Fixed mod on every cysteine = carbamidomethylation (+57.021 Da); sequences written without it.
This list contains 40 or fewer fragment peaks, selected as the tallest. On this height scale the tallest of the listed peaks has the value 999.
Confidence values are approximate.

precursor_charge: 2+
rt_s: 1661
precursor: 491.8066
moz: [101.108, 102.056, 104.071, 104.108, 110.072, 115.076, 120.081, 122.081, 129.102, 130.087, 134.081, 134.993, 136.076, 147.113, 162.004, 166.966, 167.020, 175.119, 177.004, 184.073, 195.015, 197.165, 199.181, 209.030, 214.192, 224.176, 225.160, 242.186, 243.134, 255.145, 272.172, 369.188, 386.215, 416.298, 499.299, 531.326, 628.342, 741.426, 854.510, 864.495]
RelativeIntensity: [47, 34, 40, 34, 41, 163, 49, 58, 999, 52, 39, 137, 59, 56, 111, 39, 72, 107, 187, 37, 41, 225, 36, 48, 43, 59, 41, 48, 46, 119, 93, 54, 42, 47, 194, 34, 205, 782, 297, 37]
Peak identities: 101.108: a1 | 102.056: immonium E | 175.119: y1 | 214.192: a2 | 224.176: b2-18 | 225.160: b2-17 | 242.186: b2 | 243.134: int LE | 255.145: y2-17 | 272.172: y2 | 369.188: y3-17 | 386.215: y3 | 499.299: y4 | 628.342: y5 | 741.426: y6 | 854.510: y7
Interpretation: KILEINPR
How sure: 0.99
Chemical formula: C44H79N13O12 | Error: +1.6 ppm | Matched intensity: 46% | Bonds covered: 7 of 7

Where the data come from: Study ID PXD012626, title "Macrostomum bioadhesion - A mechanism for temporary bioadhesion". In terms of species, the sample is from Macrostomum lignano. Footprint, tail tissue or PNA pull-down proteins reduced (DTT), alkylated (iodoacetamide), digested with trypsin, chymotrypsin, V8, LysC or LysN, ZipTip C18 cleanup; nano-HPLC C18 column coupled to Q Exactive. Experimental condition: strain: DV1. The digestion used trypsin. Mass spectrometer: Q Exactive. Fragmentation method: HCD.